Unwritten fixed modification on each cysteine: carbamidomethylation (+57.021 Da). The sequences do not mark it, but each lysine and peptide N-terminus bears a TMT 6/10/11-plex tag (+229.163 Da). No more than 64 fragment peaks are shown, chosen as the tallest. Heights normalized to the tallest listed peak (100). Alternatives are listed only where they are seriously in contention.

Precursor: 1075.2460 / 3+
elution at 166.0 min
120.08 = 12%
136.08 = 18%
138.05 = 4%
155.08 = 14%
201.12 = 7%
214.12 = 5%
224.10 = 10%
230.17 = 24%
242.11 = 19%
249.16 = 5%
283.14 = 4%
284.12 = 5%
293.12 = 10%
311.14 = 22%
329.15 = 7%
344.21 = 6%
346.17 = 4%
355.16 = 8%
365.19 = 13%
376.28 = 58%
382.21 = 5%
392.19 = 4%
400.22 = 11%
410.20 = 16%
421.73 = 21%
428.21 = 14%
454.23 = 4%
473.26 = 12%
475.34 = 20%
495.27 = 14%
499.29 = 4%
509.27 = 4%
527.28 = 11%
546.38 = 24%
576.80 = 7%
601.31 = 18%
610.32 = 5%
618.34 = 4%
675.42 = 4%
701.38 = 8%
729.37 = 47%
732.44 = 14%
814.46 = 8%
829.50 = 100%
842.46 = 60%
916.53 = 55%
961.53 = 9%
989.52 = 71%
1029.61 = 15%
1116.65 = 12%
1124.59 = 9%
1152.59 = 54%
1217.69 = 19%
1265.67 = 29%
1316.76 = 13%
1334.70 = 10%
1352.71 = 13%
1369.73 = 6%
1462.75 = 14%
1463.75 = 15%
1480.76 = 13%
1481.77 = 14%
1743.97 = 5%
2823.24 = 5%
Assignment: NEQQLFYISQPGSSVVTSLSPGEAVK
Est. probability: 0.99
Other possibilities: none close
Cleavages seen: 21 of 25; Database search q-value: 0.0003; Protein match: Double-strand break repair protein MRE11 (MRE11, P49959); Location: 256-281; Measured neutral mass: 3222.716 Da
Fragment ions:
120.08 = 12% "imm(F)"
136.08 = 18% "imm(Y)"
138.05 = 4% "?"
155.08 = 14% "PG internal"
201.12 = 7% "IS internal"
214.12 = 5% "?"
224.10 = 10% "PGS-18 internal"
230.17 = 24% "whole tag"
242.11 = 19% "PGS internal"
249.16 = 5% "?"
283.14 = 4% "QPG internal"
284.12 = 5% "PGE internal"
293.12 = 10% "?"
311.14 = 22% "?"
329.15 = 7% "PGSS internal"
344.21 = 6% "b1"
346.17 = 4% "?"
355.16 = 8% "PGEA internal"
365.19 = 13% "?"
376.28 = 58% "y1"
382.21 = 5% "?"
392.19 = 4% "?"
400.22 = 11% "?"
410.20 = 16% "?"
421.73 = 21% "?"
428.21 = 14% "PGSSV internal"
454.23 = 4% "PGEAV internal"
473.26 = 12% "b2"
475.34 = 20% "y2"
495.27 = 14% "?"
499.29 = 4% "?"
509.27 = 4% "?"
527.28 = 11% "PGSSVV internal"
546.38 = 24% "y3"
576.80 = 7% "?"
601.31 = 18% "b3"
610.32 = 5% "?"
618.34 = 4% "?"
675.42 = 4% "y4"
701.38 = 8% "a4"
729.37 = 47% "b4"
732.44 = 14% "y5"
814.46 = 8% "a5"
829.50 = 100% "y6"
842.46 = 60% "b5"
916.53 = 55% "y7"
961.53 = 9% "a6"
989.52 = 71% "b6"
1029.61 = 15% "y8"
1116.65 = 12% "y9"
1124.59 = 9% "a7"
1152.59 = 54% "b7"
1217.69 = 19% "y10"
1265.67 = 29% "b8"
1316.76 = 13% "y11"
1334.70 = 10% "b9-18"
1352.71 = 13% "b9"
1369.73 = 6% "?"
1462.75 = 14% "b10-18"
1463.75 = 15% "b10-18 13C"
1480.76 = 13% "b10"
1481.77 = 14% "b10 13C"
1743.97 = 5% "y16"
2823.24 = 5% "?"

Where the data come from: The sample was obtained from Homo sapiens. Sample details: material: lung tissue; clinical group: never-smoker lung adenocarcinoma without EGFR or ALK alteration; extract: tryptic peptides, high-pH reversed-phase fraction, global proteome; fraction: 20. Enzymatic digestion was performed using trypsin. Note that the data were acquired on Q Exactive with HCD fragmentation.